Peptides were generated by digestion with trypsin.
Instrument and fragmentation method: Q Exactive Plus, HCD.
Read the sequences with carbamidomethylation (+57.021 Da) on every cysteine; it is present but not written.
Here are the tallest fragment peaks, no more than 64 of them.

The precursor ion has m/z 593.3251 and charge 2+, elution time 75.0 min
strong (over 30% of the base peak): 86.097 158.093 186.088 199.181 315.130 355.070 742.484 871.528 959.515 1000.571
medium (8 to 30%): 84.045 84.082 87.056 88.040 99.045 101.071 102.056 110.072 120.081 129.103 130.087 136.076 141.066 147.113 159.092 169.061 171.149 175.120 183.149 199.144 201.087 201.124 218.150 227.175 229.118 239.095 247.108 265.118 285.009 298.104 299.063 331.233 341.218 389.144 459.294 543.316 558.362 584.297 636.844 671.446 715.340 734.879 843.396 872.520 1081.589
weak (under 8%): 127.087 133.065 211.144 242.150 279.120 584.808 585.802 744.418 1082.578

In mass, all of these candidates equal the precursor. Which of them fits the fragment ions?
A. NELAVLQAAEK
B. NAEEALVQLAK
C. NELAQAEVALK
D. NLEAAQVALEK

Answer: B (NAEEALVQLAK). For the b and y ions, the match counts are 1 for A, 11 for B, 2 for C and 1 for D.

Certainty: high
Fragment annotation:
* 84.045 = imm. E-H2O
* 84.082 = imm. K-NH3
* 86.097 = imm. L/I
* 87.056 = a1
* 101.071 = imm. Q
* 102.056 = imm. E
* 129.103 = y1-H2O
* 130.087 = y1-NH3
* 147.113 = y1
* 158.093 = a2
* 169.061 = b2-NH3
* 186.088 = b2
* 201.087 = internal AE
* 201.124 = y2-NH3
* 218.150 = y2
* 242.150 = internal QL
* 298.104 = b3-NH3
* 315.130 = b3
* 331.233 = y3
* 341.218 = internal LVQ
* 459.294 = y4
* 558.362 = y5
* 671.446 = y6
* 742.484 = y7
* 871.528 = y8
* 1000.571 = y9